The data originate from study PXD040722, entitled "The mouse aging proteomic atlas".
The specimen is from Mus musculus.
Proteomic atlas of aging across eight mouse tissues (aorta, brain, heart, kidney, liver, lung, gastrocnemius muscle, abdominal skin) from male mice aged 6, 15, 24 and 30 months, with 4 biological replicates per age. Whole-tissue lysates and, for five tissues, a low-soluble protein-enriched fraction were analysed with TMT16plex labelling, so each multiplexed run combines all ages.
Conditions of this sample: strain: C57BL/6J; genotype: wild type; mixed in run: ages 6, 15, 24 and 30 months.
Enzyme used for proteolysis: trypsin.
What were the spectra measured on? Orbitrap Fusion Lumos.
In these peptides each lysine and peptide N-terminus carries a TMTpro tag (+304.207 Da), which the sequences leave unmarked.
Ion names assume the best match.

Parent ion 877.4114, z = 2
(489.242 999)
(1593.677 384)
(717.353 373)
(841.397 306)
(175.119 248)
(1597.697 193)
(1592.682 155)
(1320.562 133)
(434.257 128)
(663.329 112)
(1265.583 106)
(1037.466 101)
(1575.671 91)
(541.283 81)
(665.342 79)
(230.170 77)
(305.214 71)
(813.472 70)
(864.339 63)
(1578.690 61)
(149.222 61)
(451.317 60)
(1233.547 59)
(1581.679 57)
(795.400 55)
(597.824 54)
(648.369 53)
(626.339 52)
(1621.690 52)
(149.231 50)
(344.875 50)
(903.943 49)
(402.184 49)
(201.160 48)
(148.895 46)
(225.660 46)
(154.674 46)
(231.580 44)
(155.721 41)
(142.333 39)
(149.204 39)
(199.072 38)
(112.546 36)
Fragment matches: 489.242 -> y5; 717.353 -> y7; 175.119 -> y1; 1320.562 -> y13; 434.257 -> b1; 1265.583 -> b9; 1037.466 -> b7; 665.342 -> b4; 305.214 -> whole tag
Sequences that fit:
  ESGSEQDLDGAGER, probability 90%
Molecular formula: C63[13C]7H113N19[15N]2O31 | Matched intensity: 45% | From protein: Zinc finger CCCH domain-containing protein 18 (Zc3h18, Q0P678) | Position in protein: 30-43 | Protein's organism: Mus musculus | Measured neutral mass: 1752.808 Da